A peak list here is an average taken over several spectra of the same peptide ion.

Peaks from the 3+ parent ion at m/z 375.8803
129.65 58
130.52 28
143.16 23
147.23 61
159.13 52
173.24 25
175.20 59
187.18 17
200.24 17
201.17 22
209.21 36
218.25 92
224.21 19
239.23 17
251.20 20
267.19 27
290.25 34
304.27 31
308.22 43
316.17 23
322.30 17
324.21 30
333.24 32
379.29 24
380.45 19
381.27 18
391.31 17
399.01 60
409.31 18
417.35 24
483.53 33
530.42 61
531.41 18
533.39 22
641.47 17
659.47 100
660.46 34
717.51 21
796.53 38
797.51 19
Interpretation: TGLHALSIDAK
Estimated confidence: firm, 99%
Monoisotopic mass: 1124.6190 Da | Bonds covered: 6 of 10 | Residues whose order the peaks leave open: T1-G2, L3-H4, A5-L6, S7-I8
Labelled peaks: 147.23 y1, 159.13 b2, 200.24 y2-H2O, 201.17 y2-NH3, 218.25 y2, 267.19 y5++, 316.17 y3-NH3, 333.24 y3, 391.31 b4-H2O, 409.31 b4, 533.39 y5, 717.51 y7

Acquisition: In terms of species, the sample is from Zea mays. For these spectra the fragmentation method was HCD. Fragment tolerance: 0.5 m/z.